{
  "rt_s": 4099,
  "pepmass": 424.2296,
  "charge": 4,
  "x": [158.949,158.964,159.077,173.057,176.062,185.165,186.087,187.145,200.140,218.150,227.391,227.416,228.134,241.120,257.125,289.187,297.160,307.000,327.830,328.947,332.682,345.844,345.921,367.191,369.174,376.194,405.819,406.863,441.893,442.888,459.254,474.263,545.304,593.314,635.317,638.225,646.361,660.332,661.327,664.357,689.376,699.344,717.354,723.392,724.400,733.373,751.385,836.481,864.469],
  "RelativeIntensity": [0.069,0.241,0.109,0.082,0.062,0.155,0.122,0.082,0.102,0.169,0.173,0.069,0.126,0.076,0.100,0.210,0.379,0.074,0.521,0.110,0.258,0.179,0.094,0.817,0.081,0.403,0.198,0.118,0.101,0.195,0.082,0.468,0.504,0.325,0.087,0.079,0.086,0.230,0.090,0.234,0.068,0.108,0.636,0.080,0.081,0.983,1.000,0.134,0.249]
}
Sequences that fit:
- RHALDASILGDAGQAAK 0.99
PTMs: none; Molecular formula: C71H120N24O24; Precursor error: -0.8 ppm; Share of listed intensity explained: 69%; Organism: Streptococcus pneumoniae; Observed mass: 1692.889 Da; Order not fixed by the main ion series: R1-D5, G13-Q14, A16-K17
Fragment ions: y(2) at 218.150 | y(3) at 289.187 | y(5) at 474.263 | y(6) at 545.304 | y(7) at 660.332 | y(8) at 717.354 | b(5) at 593.314 | b(5)²⁺ at 297.160 | b(6) at 664.357 | b(6)²⁺ at 332.682 | b(7) at 751.385 | b(7)²⁺ at 376.194 | b(8) at 864.469 | y(2)-H2O at 200.140 | y(8)-H2O at 699.344 | b(7)-H2O at 733.373 | b(7)-H2O²⁺ at 367.191 | a(7) at 723.392 | internal AS at 159.077 | internal GD at 173.057 | internal GQ at 186.087 | internal AGQ at 257.125

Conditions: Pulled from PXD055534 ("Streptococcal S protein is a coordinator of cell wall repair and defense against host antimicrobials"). Sample origin: Streptococcus pneumoniae D39. Conditions of this sample: strain: D39; material: cell lysate; medium: C+Y medium; time: exponential phase (OD600 0.2); extract: GFP-Trap pull-down. Digest: trypsin. The instrument used was Orbitrap Exploris 480.